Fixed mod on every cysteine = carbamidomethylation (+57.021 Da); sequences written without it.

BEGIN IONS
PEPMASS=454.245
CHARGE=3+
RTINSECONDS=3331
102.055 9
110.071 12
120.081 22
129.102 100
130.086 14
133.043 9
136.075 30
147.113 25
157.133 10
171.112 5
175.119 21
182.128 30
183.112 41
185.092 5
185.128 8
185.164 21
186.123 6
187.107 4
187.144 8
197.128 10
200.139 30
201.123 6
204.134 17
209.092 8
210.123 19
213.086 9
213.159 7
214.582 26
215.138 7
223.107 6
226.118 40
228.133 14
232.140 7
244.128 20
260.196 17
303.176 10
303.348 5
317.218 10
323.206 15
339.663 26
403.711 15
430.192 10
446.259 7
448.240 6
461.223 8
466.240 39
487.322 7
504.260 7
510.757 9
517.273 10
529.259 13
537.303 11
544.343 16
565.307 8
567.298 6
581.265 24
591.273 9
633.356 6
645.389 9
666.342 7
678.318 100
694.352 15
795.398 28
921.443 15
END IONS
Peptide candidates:
* QVLVDKPDYAGR, probability 0.99
Modifications: none
Chemical formula: C60H97N17O19
Monoisotopic mass: 1359.7147 Da
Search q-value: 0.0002
Peak assignments:
m/z 136.08: imm Y
m/z 175.12: y1
m/z 200.14: a2
m/z 210.12: b2-H2O
m/z 228.13: b2
m/z 232.14: y2
m/z 303.18: y3
m/z 323.21: b3-H2O
m/z 339.66: y6²⁺
m/z 403.71: y7²⁺
m/z 461.22: y8²⁺
m/z 466.24: y4
m/z 510.76: y9²⁺
m/z 537.30: b5-H2O
m/z 567.30: y10²⁺
m/z 581.27: y5
m/z 678.32: y6
m/z 921.44: y8

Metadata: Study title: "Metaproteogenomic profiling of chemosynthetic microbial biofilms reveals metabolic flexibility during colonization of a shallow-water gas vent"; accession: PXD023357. Sample details: organism: microbial mat metagenome (Epsilon- and Gammaproteobacteria); material: filamentous microbial biofilm; setting: shallow-water marine gas vent, about 3 m depth; extract: total protein, Laemmli buffer and urea, in-gel trypsin digest; method: label-free nanoLC-MS/MS, C18, Q Exactive HF, data-dependent acquisition. Protein cleavage by trypsin.